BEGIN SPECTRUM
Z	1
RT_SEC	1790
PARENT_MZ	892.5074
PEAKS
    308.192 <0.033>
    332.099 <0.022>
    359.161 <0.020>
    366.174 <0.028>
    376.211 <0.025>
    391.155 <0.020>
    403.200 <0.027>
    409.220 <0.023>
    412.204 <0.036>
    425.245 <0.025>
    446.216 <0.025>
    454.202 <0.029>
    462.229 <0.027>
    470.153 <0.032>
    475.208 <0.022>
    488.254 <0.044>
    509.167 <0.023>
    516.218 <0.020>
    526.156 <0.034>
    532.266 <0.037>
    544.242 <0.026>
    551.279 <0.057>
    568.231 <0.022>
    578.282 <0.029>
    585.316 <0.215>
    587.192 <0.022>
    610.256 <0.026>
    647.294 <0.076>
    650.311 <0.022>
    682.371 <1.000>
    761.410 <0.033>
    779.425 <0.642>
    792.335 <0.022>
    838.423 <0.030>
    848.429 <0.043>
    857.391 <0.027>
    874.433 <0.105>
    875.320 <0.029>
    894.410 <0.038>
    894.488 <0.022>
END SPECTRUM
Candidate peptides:
- LPPPPTSAL - 60%
- LPPPPLTAS - 35%
Neutral mass: 891.500 Da
Matched peaks (first sequence): {"488.254": "y5", "585.316": "y6", "682.371": "y7", "779.425": "y8", "308.192": "b3", "761.410": "b8", "551.279": "internal PPPTSA"}

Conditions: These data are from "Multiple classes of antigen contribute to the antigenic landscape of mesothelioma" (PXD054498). Species: Homo sapiens. The study maps the HLA class I immunopeptidome of mesothelioma to find candidate vaccine antigens such as cancer-testis antigens, endogenous retrovirus peptides and modified peptides. This deposit holds four pleural effusion cell samples, one per patient with epithelioid mesothelioma, each analysed once; there is no control group. Sample details: material: pleural effusion cells; clinical group: epithelioid malignant pleural mesothelioma; extract: HLA class I peptides (W6/32 immunoprecipitation). These are peptides measured without any protease digest. Note that the instrument was Bruker Daltonics timsTOF series.